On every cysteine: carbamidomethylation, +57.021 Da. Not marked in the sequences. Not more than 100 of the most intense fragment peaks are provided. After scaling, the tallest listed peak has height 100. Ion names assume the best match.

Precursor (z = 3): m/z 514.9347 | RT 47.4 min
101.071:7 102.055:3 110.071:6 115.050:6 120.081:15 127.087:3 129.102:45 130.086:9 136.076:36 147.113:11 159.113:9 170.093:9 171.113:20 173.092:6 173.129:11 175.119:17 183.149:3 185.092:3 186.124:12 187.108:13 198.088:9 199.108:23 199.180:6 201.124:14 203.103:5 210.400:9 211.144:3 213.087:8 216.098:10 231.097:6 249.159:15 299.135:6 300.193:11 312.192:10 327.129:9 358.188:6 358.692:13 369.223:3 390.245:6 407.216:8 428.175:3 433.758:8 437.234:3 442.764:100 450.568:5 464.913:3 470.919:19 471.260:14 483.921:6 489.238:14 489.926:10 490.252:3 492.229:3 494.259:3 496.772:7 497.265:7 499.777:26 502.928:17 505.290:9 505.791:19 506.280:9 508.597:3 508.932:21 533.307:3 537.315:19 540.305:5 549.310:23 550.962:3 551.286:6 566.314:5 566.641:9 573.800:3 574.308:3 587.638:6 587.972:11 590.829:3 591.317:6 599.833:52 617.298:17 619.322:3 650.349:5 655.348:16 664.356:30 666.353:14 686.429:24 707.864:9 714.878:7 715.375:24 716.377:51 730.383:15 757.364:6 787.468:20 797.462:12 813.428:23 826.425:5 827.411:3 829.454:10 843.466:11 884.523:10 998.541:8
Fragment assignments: 147.113 is y1 +K, 390.245 is y3 +SR, 537.315 is y4 +F, 666.353 is y5 +E, 813.428 is y6 +F, 407.216 is y6^2, 471.260 is y7^2 +K, 998.541 is y8 +G, 499.777 is y8^2, 549.310 is y9^2 +V, 599.833 is y10^2 +T, 664.356 is y11^2 +E, 714.878 is y12^2 +T, 115.050 is b2 +GG, 216.098 is b3 +T, 730.383 is b8, 129.102 is y1-18, 130.086 is y1-17, 540.305 is y9-18^2, 590.829 is y10-18^2, 591.317 is y10-17^2, 655.348 is y11-18^2, 198.088 is b3-18, 327.129 is b4-18, 428.175 is b5-18, 508.932 is precursor-18^3, 102.055 is immonium E, 120.081 is immonium F
Matches:
1. GGTETVGKFEFSRK (prob. 99%)
PTMs: none | Molecular formula: C68H107N19O22 | Explained intensity: 34% | Source protein: Serine/threonine-protein kinase ULK1 (ULK1, O75385) | Protein positions: 6-19 | Protein's organism: Homo sapiens | Order not fixed by the main ion series: S12-R13

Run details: Species sampled: Homo sapiens. Recorded for this sample: material: cultured breast cancer cells; fraction: 01. Proteolysis was carried out with trypsin. Fragment ions were generated by HCD.